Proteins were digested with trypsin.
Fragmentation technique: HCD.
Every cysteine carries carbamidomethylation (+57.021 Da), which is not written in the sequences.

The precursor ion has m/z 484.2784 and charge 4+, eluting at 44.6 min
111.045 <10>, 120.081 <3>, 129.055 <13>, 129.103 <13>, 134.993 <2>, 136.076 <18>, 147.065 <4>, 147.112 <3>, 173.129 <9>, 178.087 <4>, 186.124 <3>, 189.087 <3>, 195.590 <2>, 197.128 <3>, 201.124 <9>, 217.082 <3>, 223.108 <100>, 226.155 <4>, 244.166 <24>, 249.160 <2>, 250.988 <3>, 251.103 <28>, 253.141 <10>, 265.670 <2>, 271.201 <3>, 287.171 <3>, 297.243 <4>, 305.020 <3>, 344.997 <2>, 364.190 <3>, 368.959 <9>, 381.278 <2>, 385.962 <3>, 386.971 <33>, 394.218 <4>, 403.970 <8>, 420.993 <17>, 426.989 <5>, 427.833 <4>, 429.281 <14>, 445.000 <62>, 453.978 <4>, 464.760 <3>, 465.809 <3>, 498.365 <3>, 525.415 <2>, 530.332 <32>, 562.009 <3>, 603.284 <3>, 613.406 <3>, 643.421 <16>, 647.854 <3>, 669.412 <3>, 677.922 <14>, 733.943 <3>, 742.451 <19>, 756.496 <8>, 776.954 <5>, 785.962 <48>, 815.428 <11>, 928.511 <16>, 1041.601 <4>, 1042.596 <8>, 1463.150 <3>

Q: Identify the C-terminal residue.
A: Lysine, symbol K.

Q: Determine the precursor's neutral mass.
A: A neutral mass of 1933.084 Da follows from (m/z − 1.00728) × 4.

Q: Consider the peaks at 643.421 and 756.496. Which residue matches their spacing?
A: The match is leucine or isoleucine (L/I): gap 113.075, residue mass 113.084.

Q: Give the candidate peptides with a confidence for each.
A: SYISEETRVLLLTGKPK - 99%

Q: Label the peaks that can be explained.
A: [(147.112, "y1+"), (244.166, "y2+"), (429.281, "y4+"), (530.332, "y5+"), (265.670, "y5++"), (643.421, "y6+"), (756.496, "y7+"), (613.406, "y11++"), (677.922, "y12++"), (742.451, "y13++"), (785.962, "y14++"), (562.009, "y15+++"), (251.103, "b2+"), (364.190, "b3+"), (129.103, "y1-H2O+"), (226.155, "y2-H2O+"), (669.412, "y12-NH3++"), (733.943, "y13-NH3++"), (776.954, "y14-H2O++"), (223.108, "a2+"), (173.129, "internal IS-CO"), (186.124, "internal GK"), (189.087, "internal SE-CO"), (201.124, "internal IS"), (217.082, "internal SE"), (287.171, "internal TGK"), (136.076, "immonium Y")]

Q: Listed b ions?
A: b2 and b3.

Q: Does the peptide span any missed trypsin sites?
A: Uncut after R8; total 1.

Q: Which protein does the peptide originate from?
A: Sister chromatid cohesion protein PDS5 homolog A (PDS5A, Q29RF7), residues 1120 to 1136.